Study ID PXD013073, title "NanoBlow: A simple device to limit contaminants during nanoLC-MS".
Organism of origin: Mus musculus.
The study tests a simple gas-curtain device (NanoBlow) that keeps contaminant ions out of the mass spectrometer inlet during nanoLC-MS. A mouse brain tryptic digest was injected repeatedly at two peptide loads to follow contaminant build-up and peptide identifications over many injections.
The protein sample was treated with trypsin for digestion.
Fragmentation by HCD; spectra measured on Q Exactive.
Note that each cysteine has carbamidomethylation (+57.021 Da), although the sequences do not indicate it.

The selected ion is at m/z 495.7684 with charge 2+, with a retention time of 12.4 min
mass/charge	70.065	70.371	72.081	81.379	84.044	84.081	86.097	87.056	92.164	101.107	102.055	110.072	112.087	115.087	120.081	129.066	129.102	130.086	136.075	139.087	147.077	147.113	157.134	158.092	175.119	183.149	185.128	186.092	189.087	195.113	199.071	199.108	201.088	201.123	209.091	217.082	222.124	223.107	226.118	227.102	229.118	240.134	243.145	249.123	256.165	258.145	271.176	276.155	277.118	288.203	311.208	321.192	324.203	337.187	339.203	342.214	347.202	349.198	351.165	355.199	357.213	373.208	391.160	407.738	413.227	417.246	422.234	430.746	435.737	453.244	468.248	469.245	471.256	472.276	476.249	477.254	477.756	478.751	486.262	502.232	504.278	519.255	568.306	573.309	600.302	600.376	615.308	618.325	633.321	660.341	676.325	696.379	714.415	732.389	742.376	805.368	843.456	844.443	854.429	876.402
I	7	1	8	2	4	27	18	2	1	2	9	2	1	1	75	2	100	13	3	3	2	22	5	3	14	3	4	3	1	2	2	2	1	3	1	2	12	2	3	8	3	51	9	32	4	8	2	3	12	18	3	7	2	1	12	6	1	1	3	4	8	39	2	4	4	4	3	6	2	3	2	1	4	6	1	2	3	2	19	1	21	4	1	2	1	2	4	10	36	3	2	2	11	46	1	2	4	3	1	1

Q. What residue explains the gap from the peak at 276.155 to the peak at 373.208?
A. The gap amounts to 97.053; the matching residue is proline (P) at residue mass 97.053.

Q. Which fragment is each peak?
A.
P immonium: 70.065
V immonium: 72.081
E-H2O immonium: 84.044
K-NH3 immonium: 84.081
N immonium: 87.056
K immonium: 101.107
E immonium: 102.055
F immonium: 120.081
y(1)-H2O: 129.102
y(1)-NH3: 130.086
y(1): 147.113
a(2): 249.123
y(2)-H2O: 258.145
y(2): 276.155
b(2): 277.118
int(NKV): 342.214
y(6)-NH3++: 349.198
y(3)-H2O: 355.199
y(3): 373.208
b(3): 391.160
y(7)-H2O++: 413.227
y(7)++: 422.234
int(ENKV): 471.256
y(4): 472.276
b(4)-NH3: 502.232
b(4): 519.255
y(5): 600.376
b(5): 618.325
y(6): 714.415
y(7): 843.456

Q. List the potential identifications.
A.
1) FENKVPEK | 98%
Apparently also in the isolation window: EKVESELR/2 at m/z 495.27, with y(1) 175.119, y(2) 288.203, b(3) 357.213, y(3) 417.246, y(4) 504.278, y(5) 633.321, y(6) 732.389